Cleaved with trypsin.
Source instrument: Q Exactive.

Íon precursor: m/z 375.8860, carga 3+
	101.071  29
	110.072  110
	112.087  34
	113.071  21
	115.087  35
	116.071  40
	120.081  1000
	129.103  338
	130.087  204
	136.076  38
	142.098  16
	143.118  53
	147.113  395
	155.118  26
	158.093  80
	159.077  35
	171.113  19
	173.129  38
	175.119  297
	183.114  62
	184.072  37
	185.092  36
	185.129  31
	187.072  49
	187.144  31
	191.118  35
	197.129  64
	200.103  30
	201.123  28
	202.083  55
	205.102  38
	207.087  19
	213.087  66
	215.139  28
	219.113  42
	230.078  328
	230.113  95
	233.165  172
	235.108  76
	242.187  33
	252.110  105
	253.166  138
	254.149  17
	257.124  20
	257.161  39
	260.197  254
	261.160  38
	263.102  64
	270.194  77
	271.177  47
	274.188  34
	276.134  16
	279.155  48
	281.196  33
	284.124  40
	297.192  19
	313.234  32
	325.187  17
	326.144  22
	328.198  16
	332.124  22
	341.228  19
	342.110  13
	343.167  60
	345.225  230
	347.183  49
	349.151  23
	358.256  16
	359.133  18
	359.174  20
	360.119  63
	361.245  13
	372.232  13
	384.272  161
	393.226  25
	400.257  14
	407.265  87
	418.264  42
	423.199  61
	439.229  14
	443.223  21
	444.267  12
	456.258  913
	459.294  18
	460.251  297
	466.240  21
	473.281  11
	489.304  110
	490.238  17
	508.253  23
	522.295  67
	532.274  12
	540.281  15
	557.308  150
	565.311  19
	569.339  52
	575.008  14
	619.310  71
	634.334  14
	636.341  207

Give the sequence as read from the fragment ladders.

Precursor m/z 375.8860 at 3+ works out to 1124.636 Da neutral mass.

Stepping through the y ions from the C-terminus, beginning from water plus a proton (19.018):
y1 175.119: +156.101 = R
y2 274.188: +99.069 = V
y3 345.225: +71.037 = A
y4 460.251: +115.026 = D
y5 557.308: +97.057 = P
Last y ion to MH+: 568.34 = a gap, not read here

The b series goes from the N-terminus, and its starting value is a proton (1.007):
b2 270.194: +269.187 = maybe L/I + R; order not shown
b3 341.228: +71.034 = A
b4 456.258: +115.030 = D
b5 569.339: +113.081 = L/I

The steps fix [269.187 Da]ADLPDAVR, where a mass stands for residues that they leave open. Leu and Ile weigh the same, so both are written L.

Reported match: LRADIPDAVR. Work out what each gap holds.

- LR: calculated 269.185, observed 269.187
Peptide mass: 1124.630 Da (calculated).

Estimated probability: 99%
Marked peaks: 112.087 imm R-NH3, 158.093 y1-NH3, 175.119 y1, 253.166 b2-NH3, 257.161 y2-NH3, 270.194 b2, 274.188 y2, 279.155 y5^2+, 284.124 int. PDA, 313.234 a3, 325.187 b6-NH3^2+, 328.198 y3-NH3, 341.228 b3, 345.225 y3, 439.229 b4-NH3, 443.223 y4-NH3, 456.258 b4, 460.251 y4, 540.281 y5-NH3, 557.308 y5, 569.339 b5